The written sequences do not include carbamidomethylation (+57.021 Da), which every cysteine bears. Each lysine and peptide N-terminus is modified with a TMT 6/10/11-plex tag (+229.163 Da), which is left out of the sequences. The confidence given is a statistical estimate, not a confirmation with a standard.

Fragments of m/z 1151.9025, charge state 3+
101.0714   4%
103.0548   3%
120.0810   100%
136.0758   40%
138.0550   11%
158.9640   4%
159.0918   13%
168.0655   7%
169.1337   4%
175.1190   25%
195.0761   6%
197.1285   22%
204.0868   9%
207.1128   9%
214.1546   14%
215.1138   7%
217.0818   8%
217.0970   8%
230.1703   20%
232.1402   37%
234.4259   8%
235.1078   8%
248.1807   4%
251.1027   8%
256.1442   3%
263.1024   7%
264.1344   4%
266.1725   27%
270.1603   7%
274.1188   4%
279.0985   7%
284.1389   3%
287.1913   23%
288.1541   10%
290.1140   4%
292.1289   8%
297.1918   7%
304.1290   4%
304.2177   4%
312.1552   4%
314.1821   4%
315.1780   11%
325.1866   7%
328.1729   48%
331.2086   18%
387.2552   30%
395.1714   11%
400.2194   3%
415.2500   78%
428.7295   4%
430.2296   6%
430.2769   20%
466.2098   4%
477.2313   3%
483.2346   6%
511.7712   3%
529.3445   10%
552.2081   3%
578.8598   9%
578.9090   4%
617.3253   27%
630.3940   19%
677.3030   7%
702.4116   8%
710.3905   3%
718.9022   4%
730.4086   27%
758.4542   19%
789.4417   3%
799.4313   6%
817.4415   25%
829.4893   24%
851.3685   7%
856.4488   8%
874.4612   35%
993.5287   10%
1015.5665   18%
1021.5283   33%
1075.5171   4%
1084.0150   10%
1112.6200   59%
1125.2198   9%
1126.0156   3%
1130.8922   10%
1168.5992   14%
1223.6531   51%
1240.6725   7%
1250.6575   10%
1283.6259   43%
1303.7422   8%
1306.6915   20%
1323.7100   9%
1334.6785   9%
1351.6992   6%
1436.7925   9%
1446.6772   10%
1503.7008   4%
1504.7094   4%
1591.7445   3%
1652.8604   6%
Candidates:
- GQW[Oxidation]LSGFFDYGSFSEIM[Oxidation]QPWAQTVVVGR	40%
Precursor neutral mass: 3452.686 Da
What each peak is: 175.12 -> y1, 232.14 -> y2, 331.21 -> y3, 430.28 -> y4, 529.34 -> y5, 630.39 -> y6, 758.45 -> y7, 829.49 -> y8, 1015.57 -> y9, 1112.62 -> y10, 1240.67 -> y11, 287.19 -> b1, 415.25 -> b2, 617.33 -> b3, 730.41 -> b4, 817.44 -> b5, 874.46 -> b6, 1021.53 -> b7, 1168.60 -> b8, 1283.63 -> b9, 1446.68 -> b10, 1503.70 -> b11, 215.11 -> y2-NH3, 314.18 -> y3-NH3, 1223.65 -> y11-NH3, 1323.71 -> y12-CH4SO, 1436.79 -> y13-CH4SO, 799.43 -> b5-H2O, 856.45 -> b6-H2O, 387.26 -> a2, 702.41 -> a4, 789.44 -> a5, 993.53 -> a7, 207.11 -> internal-SF-CO, 217.08 -> internal-SE, 217.10 -> internal-SF-H2O, 235.11 -> internal-SF, 251.10 -> internal-DY-CO, 256.14 -> internal-PW-CO, 263.10 -> internal-FD, 274.12 -> internal-SGF-H2O, 279.10 -> internal-DY, 284.14 -> internal-PW, 292.13 -> internal-SGF, 400.22 -> internal-AQTV, 477.23 -> internal-FSEI, 483.23 -> internal-QPWA, 101.07 -> imm Q, 120.08 -> imm F, 136.08 -> imm Y, 159.09 -> imm W, 230.17 -> intact tag, 1504.71 -> b11+i

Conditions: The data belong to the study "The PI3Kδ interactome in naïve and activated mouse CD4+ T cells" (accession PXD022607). This sample is of Mus musculus origin. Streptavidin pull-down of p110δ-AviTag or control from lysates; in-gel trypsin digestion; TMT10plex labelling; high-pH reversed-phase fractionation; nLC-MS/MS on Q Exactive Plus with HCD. Experimental condition: material: CD4+ T cell blasts; extract: streptavidin affinity purification; mixed: p110δ-AviTag vs control pull-down, unstimulated vs TCR-stimulated. The protease used was trypsin. The spectra come from Q Exactive Plus, and fragmentation was by HCD.